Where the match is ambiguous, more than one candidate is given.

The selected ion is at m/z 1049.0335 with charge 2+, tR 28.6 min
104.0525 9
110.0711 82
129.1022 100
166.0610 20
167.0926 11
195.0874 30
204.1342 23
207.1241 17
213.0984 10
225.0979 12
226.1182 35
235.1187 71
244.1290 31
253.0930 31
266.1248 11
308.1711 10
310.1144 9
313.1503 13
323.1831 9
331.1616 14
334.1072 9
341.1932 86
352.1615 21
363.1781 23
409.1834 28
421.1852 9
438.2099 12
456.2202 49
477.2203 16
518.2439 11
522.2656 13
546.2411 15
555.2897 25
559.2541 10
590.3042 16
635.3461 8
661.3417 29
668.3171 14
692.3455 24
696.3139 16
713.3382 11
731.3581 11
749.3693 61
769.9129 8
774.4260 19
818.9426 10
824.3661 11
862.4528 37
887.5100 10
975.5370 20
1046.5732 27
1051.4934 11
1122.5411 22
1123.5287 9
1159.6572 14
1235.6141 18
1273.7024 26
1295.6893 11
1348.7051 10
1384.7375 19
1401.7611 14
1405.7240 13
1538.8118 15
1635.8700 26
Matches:
1. MSDKPHQNLAIIGHVDHGK, probability 0.75
2. M[+15.9949]ADKPHQNLAIIGHVDHGK, probability 0.20
Neutral mass: 2096.052 Da
Labelled peaks under the best match: 129.1022 [y1-H2O]; 341.1932 [y3]; 110.0711 [H immonium]; 235.1187 [PH internal]; 749.3693 [y7]; 456.2202 [y4]; 862.4528 [y8]; 253.0930 [DH internal]; 244.1290 [DK internal]; 195.0874 [GH internal]; 661.3417 [PHQNLA internal]; 409.1834 [GHVD internal]; 1046.5732 [y10]; 1273.7024 [y12]; 1635.8700 [y15]; 555.2897 [y5]; 692.3455 [y6]; 204.1342 [y2]; 363.1781 [PHQ internal]; 1122.5411 [b10]; 352.1615 [HVD internal]; 975.5370 [y9]; 1384.7375 [y13-NH3]; 1235.6141 [b11]; 207.1241 [PH-CO internal]; 696.3139 [b6]; 477.2203 [PHQN internal]; 590.3042 [PHQNL internal]; 1538.8118 [y14]; 668.3171 [a6]; 331.1616 [SDK internal]; 1401.7611 [y13]; 1159.6572 [y11]; 1405.7240 [b13]; 313.1503 [SDK-H2O internal]; 438.2099 [y4-H2O]; 225.0979 [DH-CO internal]; 266.1248 [HQ internal]; 1051.4934 [b9]; 167.0926 [GH-CO internal]; 731.3581 [y7-H2O]; 824.3661 [b7]; 559.2541 [b5]; 308.1711 [IGH internal]; 1348.7051 [b12]; 310.1144 [DHG internal]; 334.1072 [b3]; 104.0525 [M immonium]; 323.1831 [y3-H2O]; 769.9129 [y14++]

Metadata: Organism(s): Haloferax volcanii. Protease for the digest: trypsin. Mass spectrometer: LTQ Orbitrap Velos. Fragmentation method: HCD.